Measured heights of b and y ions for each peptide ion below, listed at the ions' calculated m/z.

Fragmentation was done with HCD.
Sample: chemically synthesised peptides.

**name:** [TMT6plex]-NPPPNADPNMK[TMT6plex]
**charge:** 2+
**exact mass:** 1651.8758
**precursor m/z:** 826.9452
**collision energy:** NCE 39
m/z|Intensität|Zuordnung
344.213|0.55|b1
376.276|0.16|y1
441.266|0.12|b2
507.316|0.10|y2
558.289|0.04|y8(2+)
606.816|0.26|y9(2+)
621.359|0.04|y3
655.342|0.15|y10(2+)
718.412|1.00|y4
833.439|0.07|y5
904.476|0.04|y6
935.478|0.05|b7
1018.519|0.02|y7
1115.572|0.10|y8
1212.624|0.08|y9
1309.677|0.09|y10
//

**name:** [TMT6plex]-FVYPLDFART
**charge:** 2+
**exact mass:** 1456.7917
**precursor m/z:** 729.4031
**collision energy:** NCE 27
m/z|Intensität|Zuordnung
276.167|0.02|y2
377.239|0.26|b1
410.222|0.01|y7(2+)
476.307|0.31|b2
494.272|1.00|y4
609.299|0.02|y5
639.370|0.43|b3
669.874|0.43|b9(2+)
722.383|0.02|y6
819.436|0.34|y7
849.507|0.09|b5
964.534|1.00|b6
982.499|0.30|y8
1081.568|0.29|y9
1111.603|0.05|b7
1182.640|0.06|b8
//

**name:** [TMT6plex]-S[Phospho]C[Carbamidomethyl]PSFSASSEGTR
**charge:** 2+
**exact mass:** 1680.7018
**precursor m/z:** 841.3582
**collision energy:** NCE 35
m/z|Intensität|Zuordnung
175.119|0.76|y1
276.167|0.04|y2
333.188|0.86|y3
397.169|0.48|b1
462.231|0.10|y4
549.263|0.12|y5
557.199|0.09|b2
563.262|0.09|y11(2+)
636.295|0.13|y6
707.332|0.19|y7
794.364|0.33|y8
888.352|0.04|b5
941.432|0.17|y9
1028.464|0.14|y10
1125.517|1.00|y11
1285.548|0.36|y12
//

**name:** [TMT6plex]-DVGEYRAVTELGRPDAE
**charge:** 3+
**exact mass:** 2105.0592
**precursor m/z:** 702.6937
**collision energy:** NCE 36
m/z|Intensität|Zuordnung
148.060|0.03|y1
219.098|0.03|y2
334.124|0.01|y3
345.197|0.12|b1
431.177|0.11|y4
444.266|0.04|b2
475.251|0.11|b6(2+)
501.287|0.06|b3
510.769|0.02|b7(2+)
560.303|0.03|b8(2+)
610.827|0.03|b9(2+)
630.330|1.00|b4
644.300|0.06|y6
657.344|0.01|y12(2+)
675.349|0.16|b10(2+)
731.891|0.05|b11(2+)
738.876|0.40|y13(2+)
757.384|0.09|y7
760.401|0.06|b12(2+)
793.393|0.03|b5
831.908|0.02|y15(2+)
881.442|0.12|y16(2+)
886.427|0.04|y8
987.474|0.08|y9
1086.543|0.03|y10
1157.580|0.05|y11
//

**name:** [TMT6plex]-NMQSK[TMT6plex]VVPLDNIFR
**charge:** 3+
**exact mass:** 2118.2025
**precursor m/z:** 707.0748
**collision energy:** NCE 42
m/z|Intensität|Zuordnung
175.119|0.83|y1
322.187|0.15|y2
344.213|0.52|b1
435.271|0.06|y3
475.254|0.20|b2
524.305|0.66|b5(2+)
549.314|1.00|y4
573.839|0.65|b6(2+)
603.312|0.19|b3
623.373|0.56|b7(2+)
664.341|0.07|y5
671.899|0.01|b8(2+)
690.344|0.10|b4
715.440|0.02|y10(2+)
728.442|0.03|b9(2+)
758.956|0.03|y11(2+)
777.425|0.06|y6
785.955|0.23|b10(2+)
822.985|0.03|y12(2+)
842.976|0.12|b11(2+)
874.478|0.38|y7
888.506|0.04|y13(2+)
973.053|0.04|b13(2+)
973.547|0.16|y8
1047.602|0.02|b5
1072.615|0.07|y9
1146.671|0.03|b6
1245.739|0.02|b7
//

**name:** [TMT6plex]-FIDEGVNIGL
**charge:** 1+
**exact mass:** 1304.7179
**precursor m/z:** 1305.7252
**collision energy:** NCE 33
m/z|Intensität|Zuordnung
377.239|0.52|b1
416.250|0.01|y4
490.323|0.35|b2
605.350|1.00|b3
734.392|0.43|b4
791.414|0.65|b5
890.482|0.52|b6
1004.525|0.89|b7
1117.609|0.29|b8
1174.631|0.13|b9
//

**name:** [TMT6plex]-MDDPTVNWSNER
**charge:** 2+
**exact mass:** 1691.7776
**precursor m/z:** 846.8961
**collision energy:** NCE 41
m/z|Intensität|Zuordnung
175.119|0.65|y1
304.162|0.08|y2
361.211|0.13|b1
418.204|0.03|y3
476.238|0.44|b2
505.237|0.08|y4
591.265|1.00|b3
688.317|0.06|b4
691.316|0.07|y5
789.365|0.23|b5
805.359|0.08|y6
888.433|0.10|b6
904.427|0.05|y7
1002.476|0.13|b7
1005.475|0.04|y8
1102.528|0.90|y9
1217.555|0.06|y10
//

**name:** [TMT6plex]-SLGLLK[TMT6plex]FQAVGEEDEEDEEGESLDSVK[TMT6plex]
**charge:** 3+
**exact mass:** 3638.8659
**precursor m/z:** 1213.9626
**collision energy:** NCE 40
m/z|Intensität|Zuordnung
317.202|0.41|b1
376.276|0.92|y1
430.286|0.21|b2
475.344|0.21|y2
487.308|0.37|b3
535.871|0.38|b6(2+)
562.376|1.00|y3
600.392|0.43|b4
609.405|0.28|b7(2+)
673.434|0.81|b8(2+)
677.403|0.31|y4
708.953|0.58|b9(2+)
713.476|0.27|b5
758.487|0.24|b10(2+)
786.997|0.11|b11(2+)
790.487|0.15|y5
851.519|0.17|b12(2+)
877.519|0.31|y6
916.040|0.06|b13(2+)
973.554|0.27|b14(2+)
1006.562|0.05|y7
1038.075|0.06|b15(2+)
1063.583|0.27|y8
1070.734|0.17|b6
1102.596|0.03|b16(2+)
1160.110|0.12|b17(2+)
1192.626|0.10|y9
1217.802|0.06|b7
1224.631|0.05|b18(2+)
1321.668|0.09|y10
1345.861|0.12|b8
1416.898|0.08|b9
1436.695|0.04|y11
1565.738|0.03|y12
//